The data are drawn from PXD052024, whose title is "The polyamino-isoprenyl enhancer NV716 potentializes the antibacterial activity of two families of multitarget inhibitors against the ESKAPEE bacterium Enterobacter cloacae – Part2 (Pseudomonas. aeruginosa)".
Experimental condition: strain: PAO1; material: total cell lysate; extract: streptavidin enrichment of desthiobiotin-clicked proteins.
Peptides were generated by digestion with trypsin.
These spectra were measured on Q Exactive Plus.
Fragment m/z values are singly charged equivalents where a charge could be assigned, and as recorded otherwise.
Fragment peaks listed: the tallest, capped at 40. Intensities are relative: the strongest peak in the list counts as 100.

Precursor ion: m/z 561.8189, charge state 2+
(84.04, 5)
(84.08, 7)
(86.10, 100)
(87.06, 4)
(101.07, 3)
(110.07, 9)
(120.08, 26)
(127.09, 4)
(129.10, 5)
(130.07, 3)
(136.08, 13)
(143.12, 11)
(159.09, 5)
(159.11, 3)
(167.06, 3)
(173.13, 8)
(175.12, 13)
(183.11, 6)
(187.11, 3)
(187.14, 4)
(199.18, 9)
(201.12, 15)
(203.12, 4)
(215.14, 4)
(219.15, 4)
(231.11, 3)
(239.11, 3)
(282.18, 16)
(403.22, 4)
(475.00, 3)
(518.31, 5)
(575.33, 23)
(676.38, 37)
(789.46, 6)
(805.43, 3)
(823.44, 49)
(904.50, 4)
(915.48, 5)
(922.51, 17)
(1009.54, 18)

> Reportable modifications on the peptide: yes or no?
No modifications to list.

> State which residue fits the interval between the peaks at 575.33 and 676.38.
The residue mass of threonine (T) is 101.05, which matches the gap of 101.05.

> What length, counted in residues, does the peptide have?
A total of 10 residues.

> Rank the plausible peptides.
{"ISVFTGPVFR": "near certain"}

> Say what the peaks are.
imm L/I at 86.10; imm F at 120.08; internal-SV-CO at 159.11; a2 at 173.13; y1 at 175.12; b2-H2O at 183.11; internal-SV at 187.11; b2 at 201.12; b3-H2O at 282.18; y7-H2O^2+ at 403.22; y4 at 518.31; y5 at 575.33; y6 at 676.38; y7-H2O at 805.43; y7 at 823.44; y8-H2O at 904.50; y8 at 922.51; y9 at 1009.54

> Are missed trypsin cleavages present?
None were missed.

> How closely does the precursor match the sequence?
m/z calculated: 561.8189. Resulting error: -0.1 ppm.

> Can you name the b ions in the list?
b2.